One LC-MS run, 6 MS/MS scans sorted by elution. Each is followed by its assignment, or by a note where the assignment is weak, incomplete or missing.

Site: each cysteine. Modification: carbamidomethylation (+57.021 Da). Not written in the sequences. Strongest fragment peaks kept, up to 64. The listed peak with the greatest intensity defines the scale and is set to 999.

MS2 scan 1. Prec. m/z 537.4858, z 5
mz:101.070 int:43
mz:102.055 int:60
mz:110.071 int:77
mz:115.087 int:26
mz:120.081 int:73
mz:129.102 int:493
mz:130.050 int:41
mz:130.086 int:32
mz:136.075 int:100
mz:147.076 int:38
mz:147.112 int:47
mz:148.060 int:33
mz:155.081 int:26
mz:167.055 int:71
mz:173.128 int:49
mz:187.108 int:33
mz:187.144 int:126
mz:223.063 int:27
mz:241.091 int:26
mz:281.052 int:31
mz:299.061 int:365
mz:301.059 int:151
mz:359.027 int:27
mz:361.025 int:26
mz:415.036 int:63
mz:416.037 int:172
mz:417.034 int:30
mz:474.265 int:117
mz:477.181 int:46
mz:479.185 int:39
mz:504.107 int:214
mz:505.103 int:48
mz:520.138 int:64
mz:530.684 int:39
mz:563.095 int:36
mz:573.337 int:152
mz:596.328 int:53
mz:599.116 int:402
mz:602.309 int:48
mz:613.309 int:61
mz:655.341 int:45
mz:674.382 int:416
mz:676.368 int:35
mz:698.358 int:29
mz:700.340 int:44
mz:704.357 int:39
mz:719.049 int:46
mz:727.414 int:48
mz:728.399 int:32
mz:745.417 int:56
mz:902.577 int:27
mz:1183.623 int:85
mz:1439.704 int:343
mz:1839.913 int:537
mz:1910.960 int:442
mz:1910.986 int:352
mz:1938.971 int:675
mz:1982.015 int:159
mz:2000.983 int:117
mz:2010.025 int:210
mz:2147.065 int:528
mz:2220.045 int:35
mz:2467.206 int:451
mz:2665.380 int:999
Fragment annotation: imm E at 102.055; y1-H2O+ at 130.050; y1+ at 148.060; a2+ at 173.128; y4+ at 474.265; y5+ at 573.337; b11++ at 655.341; y6+ at 674.382; b19+++ at 704.357; y7-H2O+ at 727.414; y7-NH3+ at 728.399; y7+ at 745.417; b21++ at 1183.623; b16+ at 1839.913; a17+ at 1910.986; b17+ at 1938.971; a18+ at 1982.015; b18+ at 2010.025
Top candidate: LSEERRPSPKESKEADVATVRLGE
Posterior probability: 90%
Next best: none
Monoisotopic mass: 2682.3937 Da | Precursor neutral mass: 2682.393 Da | Stretches of unproven order: L1-E11, S12-D16, L22-G23

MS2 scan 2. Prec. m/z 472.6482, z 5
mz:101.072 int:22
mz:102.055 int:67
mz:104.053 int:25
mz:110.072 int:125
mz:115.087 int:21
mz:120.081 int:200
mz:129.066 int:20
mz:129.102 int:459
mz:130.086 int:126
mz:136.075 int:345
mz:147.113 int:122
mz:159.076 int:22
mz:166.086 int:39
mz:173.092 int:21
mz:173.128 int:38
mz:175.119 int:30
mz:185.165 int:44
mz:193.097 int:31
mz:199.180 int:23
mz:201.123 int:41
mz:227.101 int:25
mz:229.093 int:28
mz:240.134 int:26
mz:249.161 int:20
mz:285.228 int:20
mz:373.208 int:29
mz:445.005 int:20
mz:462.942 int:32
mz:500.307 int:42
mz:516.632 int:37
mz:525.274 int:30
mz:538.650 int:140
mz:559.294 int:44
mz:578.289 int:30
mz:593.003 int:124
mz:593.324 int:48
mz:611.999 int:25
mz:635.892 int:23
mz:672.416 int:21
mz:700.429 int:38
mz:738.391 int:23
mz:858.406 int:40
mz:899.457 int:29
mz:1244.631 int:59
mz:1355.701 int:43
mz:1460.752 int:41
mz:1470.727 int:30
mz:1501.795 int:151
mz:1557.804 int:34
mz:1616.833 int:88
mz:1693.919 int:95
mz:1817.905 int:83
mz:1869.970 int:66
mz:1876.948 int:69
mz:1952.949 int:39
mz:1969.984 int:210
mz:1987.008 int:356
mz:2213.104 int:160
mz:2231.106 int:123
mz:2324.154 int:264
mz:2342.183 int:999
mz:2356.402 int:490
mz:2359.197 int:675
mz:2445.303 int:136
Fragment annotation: imm Q at 101.072; imm E at 102.055; imm F at 120.081; y1-H2O+ at 129.102; y1-NH3+ at 130.086; y1+ at 147.113; y3+ at 373.208; b4-NH3+ at 525.274; b7+ at 858.406; y14+ at 1616.833; y16+ at 1817.905; b17-NH3+ at 1969.984; b17+ at 1987.008; b19+ at 2213.104; y19+ at 2231.106; precursor+ at 2359.197
Top candidate: KREQSNDIARGFERGLEPEK
Posterior probability: 90%
Next best: none
Monoisotopic mass: 2358.2040 Da | Precursor neutral mass: 2358.205 Da | Stretches of unproven order: R2-Q4, S5-N6, I8-E17, P18-E19

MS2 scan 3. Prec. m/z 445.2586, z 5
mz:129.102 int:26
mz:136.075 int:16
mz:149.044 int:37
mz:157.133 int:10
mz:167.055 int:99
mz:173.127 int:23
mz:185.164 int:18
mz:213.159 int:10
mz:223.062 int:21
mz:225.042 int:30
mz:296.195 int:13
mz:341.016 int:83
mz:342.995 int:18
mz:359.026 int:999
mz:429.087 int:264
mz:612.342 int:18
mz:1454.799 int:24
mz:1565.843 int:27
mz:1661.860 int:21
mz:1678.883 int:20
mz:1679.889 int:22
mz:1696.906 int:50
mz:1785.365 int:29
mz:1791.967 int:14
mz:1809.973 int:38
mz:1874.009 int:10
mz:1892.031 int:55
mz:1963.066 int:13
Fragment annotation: y1-H2O+ at 129.102; imm Y at 136.075; a2+ at 185.164; b2+ at 213.159; b3-H2O+ at 296.195; y11+ at 1454.799; y12-NH3+ at 1565.843; y13-H2O+ at 1678.883; y13-NH3+ at 1679.889; y13+ at 1696.906; y14-H2O+ at 1791.967; y14+ at 1809.973; y15-NH3+ at 1892.031
Top candidate: VLTVINQTQKENLRKFYK
Posterior probability: 60%
Next best: another sequence or form - 40%
Precursor neutral mass: 2221.257 Da

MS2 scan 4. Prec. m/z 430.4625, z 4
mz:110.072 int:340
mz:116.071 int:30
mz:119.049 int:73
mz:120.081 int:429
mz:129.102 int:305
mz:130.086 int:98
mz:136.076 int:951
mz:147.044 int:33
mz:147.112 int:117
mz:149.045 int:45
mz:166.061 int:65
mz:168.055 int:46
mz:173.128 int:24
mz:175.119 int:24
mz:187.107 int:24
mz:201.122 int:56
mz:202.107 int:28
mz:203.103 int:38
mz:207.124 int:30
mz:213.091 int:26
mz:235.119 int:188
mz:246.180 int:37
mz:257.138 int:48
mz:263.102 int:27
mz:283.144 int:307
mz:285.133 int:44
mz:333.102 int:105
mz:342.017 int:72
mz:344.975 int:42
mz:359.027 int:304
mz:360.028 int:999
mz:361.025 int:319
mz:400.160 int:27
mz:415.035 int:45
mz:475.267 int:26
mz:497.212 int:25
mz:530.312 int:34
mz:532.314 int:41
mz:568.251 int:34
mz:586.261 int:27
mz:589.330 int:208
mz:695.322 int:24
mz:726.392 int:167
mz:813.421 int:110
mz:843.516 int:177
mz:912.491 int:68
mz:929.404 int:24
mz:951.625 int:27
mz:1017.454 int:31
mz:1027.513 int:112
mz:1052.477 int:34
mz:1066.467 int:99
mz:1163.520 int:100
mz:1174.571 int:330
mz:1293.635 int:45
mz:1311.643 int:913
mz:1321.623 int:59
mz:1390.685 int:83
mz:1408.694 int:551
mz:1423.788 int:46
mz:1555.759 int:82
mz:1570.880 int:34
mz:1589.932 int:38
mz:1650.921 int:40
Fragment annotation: imm H at 110.072; imm F at 120.081; y1-H2O+ at 129.102; y1-NH3+ at 130.086; imm Y at 136.076; y1+ at 147.112; int(VS) at 187.107; int(PH-CO) at 207.124; int(PH) at 235.119; y2+ at 246.180; int(HF-CO) at 257.138; int(FD) at 263.102; a2+ at 283.144; int(HF) at 285.133; int(HFD) at 400.160; int(PHFD) at 497.212; y5+ at 532.314; y6+ at 589.330; y7+ at 726.392; y8+ at 813.421; y9+ at 912.491; y10+ at 1027.513; y11+ at 1174.571; y12-H2O+ at 1293.635; y12+ at 1311.643; y13-H2O+ at 1390.685; y13+ at 1408.694; y14+ at 1555.759
Top candidate: YFPHFDVSHGSAQVK
Posterior probability: 99%
Next best: none
Monoisotopic mass: 1717.8213 Da | Precursor neutral mass: 1717.821 Da | Stretches of unproven order: S11-Q13

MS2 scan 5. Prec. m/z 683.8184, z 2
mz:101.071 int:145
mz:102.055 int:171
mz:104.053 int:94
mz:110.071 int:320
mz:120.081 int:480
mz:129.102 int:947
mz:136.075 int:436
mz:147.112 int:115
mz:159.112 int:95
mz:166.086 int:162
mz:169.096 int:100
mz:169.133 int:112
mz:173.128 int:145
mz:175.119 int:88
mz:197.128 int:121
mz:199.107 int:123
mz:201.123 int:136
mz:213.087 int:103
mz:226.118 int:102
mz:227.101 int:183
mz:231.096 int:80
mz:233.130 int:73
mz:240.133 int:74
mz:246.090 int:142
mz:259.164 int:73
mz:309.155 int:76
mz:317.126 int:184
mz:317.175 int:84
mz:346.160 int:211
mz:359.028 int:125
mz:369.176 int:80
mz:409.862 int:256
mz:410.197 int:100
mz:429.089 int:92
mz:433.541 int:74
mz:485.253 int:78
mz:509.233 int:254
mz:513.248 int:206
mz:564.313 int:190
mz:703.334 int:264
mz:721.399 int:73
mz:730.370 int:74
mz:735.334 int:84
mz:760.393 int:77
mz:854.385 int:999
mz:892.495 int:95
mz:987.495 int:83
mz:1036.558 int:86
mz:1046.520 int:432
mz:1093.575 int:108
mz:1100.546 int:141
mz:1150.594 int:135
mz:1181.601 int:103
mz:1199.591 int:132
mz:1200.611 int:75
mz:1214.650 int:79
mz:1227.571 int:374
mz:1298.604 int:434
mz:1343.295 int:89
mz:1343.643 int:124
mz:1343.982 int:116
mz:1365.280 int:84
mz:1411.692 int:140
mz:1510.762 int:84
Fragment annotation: y1-H2O+ at 102.055; imm M at 104.053; y2-H2O+ at 231.096; b2+ at 246.090; b3+ at 317.126; y3+ at 346.160; a5+ at 485.253; b5+ at 513.248; y8+ at 854.385
Top candidate: MNAPVPPANEPET
Posterior probability: 90%
Next best: none
Monoisotopic mass: 1365.6235 Da | Precursor neutral mass: 1365.622 Da | Stretches of unproven order: M1-N2, P4-V5, P6-E10, P11-T13

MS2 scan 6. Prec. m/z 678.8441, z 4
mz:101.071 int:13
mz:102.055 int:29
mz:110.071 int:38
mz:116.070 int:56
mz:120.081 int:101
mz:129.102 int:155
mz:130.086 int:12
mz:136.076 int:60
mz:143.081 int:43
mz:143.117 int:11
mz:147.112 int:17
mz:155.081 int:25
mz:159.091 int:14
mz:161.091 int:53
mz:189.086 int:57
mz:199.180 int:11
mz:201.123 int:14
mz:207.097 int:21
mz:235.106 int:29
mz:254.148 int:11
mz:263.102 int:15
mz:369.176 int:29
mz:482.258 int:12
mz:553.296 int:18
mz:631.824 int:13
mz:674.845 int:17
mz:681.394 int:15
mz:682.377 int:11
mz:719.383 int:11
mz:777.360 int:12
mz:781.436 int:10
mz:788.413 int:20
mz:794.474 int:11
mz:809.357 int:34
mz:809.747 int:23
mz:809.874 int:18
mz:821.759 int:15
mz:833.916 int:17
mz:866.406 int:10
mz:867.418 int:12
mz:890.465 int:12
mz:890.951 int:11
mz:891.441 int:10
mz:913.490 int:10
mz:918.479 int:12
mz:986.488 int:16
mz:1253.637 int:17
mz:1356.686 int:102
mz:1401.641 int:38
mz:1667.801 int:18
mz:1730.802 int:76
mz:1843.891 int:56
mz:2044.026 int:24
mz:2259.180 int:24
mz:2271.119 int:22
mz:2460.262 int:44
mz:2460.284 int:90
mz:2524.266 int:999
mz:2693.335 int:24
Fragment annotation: imm Q at 101.071; imm E at 102.055; y1-H2O+ at 129.102; y1-NH3+ at 130.086; imm Y at 136.076; y1+ at 147.112; int(PG) at 155.081; a2+ at 161.091; b2+ at 189.086; int(LS) at 201.123; int(PGV) at 254.148; int(PGVD) at 369.176; int(PGVDL) at 482.258; int(PGVDLA) at 553.296; y22++++ at 631.824; y18+++ at 719.383; y13-CH4SO++ at 777.360; y13++ at 809.357; y21+++ at 809.747; y16++ at 986.488; y22-H2O++ at 1253.637; precursor++ at 1356.686; y11+ at 1401.641; y14+ at 1730.802; y15+ at 1843.891; y19+ at 2271.119; y22-CH4SO+ at 2460.262; y22+ at 2524.266
Top candidate: STPGVDLAKILSEMRSQYEIM(+15.99)AEK
Posterior probability: 55%
Next best: STPGVDLAKILSEM(+15.99)RSQYEIMAEK - 30%
Precursor neutral mass: 2711.347 Da

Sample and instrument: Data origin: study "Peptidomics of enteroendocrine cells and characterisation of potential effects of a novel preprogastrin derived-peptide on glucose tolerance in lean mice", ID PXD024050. Sample origin: Mus musculus. FACS-sorted cells or tissue homogenised in 6 M guanidine HCl, 80% acetonitrile precipitation, HLB µElution SPE, reduction and alkylation; nano-flow LC-MS/MS on Q Exactive Plus, data-dependent acquisition, PEAKS identification. Peptides analyzed as is, no protease digest.